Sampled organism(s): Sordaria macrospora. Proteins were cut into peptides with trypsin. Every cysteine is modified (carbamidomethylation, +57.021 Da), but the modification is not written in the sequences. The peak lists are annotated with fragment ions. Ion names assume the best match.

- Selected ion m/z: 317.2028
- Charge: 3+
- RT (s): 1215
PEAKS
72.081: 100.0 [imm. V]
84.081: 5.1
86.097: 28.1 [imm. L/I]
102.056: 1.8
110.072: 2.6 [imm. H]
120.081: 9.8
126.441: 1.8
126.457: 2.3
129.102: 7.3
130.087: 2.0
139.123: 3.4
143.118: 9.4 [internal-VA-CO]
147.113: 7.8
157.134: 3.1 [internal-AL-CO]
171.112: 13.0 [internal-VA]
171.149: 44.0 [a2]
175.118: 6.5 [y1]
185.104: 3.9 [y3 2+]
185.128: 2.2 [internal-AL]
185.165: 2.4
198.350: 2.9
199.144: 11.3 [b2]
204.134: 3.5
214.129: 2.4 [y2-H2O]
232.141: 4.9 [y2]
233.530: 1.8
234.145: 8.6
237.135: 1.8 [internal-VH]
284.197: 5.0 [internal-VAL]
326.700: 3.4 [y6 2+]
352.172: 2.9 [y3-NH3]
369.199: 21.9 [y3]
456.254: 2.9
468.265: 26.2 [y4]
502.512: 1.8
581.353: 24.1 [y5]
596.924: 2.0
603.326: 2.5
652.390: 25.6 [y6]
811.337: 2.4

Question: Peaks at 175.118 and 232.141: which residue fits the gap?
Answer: The gap comes to 57.023. The residue that fits is glycine (G), residue mass 57.021.

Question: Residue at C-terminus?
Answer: Arginine, symbol R.

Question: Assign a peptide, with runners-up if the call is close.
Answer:
1. VVVALVHGR [99%]

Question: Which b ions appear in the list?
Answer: b2.

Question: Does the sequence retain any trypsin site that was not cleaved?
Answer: Zero missed sites.

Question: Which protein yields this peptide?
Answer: Cytochrome P450 (SMACR_05077, A0A8S8ZRX1), residues 569 to 577.